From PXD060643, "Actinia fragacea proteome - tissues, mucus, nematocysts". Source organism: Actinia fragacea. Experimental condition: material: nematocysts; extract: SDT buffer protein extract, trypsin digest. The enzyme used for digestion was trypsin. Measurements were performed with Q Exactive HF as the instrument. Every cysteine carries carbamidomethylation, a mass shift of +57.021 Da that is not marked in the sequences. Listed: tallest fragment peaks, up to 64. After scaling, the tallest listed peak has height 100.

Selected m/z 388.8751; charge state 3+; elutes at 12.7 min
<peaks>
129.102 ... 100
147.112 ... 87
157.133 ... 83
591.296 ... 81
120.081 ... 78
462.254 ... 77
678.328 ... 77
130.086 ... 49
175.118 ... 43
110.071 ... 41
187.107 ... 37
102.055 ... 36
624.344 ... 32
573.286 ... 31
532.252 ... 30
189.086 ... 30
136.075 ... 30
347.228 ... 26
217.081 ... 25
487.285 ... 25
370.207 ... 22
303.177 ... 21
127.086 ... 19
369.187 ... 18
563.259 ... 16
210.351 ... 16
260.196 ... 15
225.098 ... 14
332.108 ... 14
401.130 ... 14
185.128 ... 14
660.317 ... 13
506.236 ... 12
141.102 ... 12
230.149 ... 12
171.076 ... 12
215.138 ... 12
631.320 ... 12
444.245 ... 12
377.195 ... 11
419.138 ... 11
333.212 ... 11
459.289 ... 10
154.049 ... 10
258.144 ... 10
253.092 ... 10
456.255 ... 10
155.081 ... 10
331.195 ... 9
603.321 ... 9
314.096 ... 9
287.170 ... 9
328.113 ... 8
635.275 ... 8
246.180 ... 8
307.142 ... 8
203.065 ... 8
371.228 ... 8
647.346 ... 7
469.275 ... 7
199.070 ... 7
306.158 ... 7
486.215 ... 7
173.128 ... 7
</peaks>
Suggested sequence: KTTGVSEDSLK (prob. 99%)
PTMs: none
Theoretical neutral mass: 1163.6034 Da
Error: +0.1 ppm
Cleavages seen: 8 of 10
Observed mass: 1163.603 Da
Order taken from the database: K1-T2, G4-V5
Peak annotations:
m/z 129.10: y1-H2O
m/z 147.11: y1
m/z 591.30: y5
m/z 462.25: y4
m/z 678.33: y6
m/z 130.09: y1-NH3
m/z 102.06: immonium E
m/z 573.29: y5-H2O
m/z 347.23: y3
m/z 487.29: b5
m/z 370.21: b4-H2O
m/z 260.20: y2
m/z 332.11: internal-SED
m/z 660.32: y6-H2O
m/z 230.15: b2
m/z 444.25: y4-H2O
m/z 419.14: internal-SEDS
m/z 459.29: a5
m/z 258.14: internal-TGV
m/z 331.20: b3
m/z 314.10: internal-SED-H2O
m/z 469.28: b5-H2O